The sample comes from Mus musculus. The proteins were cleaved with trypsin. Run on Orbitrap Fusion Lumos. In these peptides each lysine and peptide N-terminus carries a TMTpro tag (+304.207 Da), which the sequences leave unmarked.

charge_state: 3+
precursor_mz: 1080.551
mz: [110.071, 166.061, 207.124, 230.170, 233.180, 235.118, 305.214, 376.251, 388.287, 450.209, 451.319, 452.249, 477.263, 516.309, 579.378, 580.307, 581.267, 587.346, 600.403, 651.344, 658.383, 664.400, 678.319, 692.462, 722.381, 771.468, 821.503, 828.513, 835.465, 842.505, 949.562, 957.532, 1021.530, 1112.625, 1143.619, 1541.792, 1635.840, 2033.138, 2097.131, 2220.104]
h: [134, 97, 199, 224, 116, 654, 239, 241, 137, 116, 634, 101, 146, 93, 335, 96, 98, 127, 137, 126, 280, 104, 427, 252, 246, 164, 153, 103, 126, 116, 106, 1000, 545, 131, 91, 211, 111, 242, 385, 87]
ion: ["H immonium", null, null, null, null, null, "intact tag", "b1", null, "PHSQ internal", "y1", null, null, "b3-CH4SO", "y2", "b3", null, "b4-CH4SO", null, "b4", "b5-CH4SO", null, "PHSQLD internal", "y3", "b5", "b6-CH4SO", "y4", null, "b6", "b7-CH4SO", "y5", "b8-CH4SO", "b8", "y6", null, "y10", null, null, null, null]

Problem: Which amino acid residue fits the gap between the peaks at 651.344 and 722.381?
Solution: Difference 71.037, in line with alanine (A) (residue mass 71.037).

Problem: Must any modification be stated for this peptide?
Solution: Yes, it has oxidation on M3.

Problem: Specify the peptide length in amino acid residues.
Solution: A total of 24 residues.

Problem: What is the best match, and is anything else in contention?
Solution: AGM(ox)AAIADPHSQLDPNSMYQELQK (confidence 99%)

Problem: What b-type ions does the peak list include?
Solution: b1, b3, b4, b5, b6 and b8.